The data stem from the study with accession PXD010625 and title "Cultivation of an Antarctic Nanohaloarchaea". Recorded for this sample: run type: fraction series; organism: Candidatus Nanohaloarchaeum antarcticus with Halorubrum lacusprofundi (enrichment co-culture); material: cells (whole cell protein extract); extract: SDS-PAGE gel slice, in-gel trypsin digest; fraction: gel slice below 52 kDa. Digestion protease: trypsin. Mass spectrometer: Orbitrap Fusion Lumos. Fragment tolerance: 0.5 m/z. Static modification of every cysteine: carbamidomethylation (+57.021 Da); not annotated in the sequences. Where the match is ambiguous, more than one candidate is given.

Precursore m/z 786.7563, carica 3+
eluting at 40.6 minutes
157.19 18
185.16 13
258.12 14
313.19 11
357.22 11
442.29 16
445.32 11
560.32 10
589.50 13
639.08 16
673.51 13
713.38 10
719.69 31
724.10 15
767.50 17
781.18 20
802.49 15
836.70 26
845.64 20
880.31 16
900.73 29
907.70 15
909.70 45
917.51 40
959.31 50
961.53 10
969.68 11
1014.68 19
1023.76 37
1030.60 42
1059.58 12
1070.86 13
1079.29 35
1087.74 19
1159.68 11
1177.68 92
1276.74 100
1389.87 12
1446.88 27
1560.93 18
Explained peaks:
ion	m/z
y11	1276.74
y10	1177.68
y17 2+	959.31
y16 2+	909.70
y9	1030.60
y8	917.51
y18 2+	1023.76
y13	1446.88
y14 2+	781.18
y19 2+	1087.74
y18-H2O 2+	1014.68
y14	1560.93
a2	157.19
y11 2+	639.08
b4	442.29
y7	802.49
y13 2+	724.10
b2	185.16
y6	673.51
y10 2+	589.50
b19 2+	1070.86
y12	1389.87
y4	445.32
y10-H2O	1159.68
b3	313.19
y5	560.32
Best candidate: AIQEVEQNGIVFLDELDKVAK, 99%
PTMs: none
Precursor mass error: -0.3 ppm
Intensity explained: 73%
Cleavages seen: 16 of 20
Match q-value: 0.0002
Observed mass: 2357.247 Da
Order not shown by the fragments: A1-I2, E6-Q7, K18-V19, A20-K21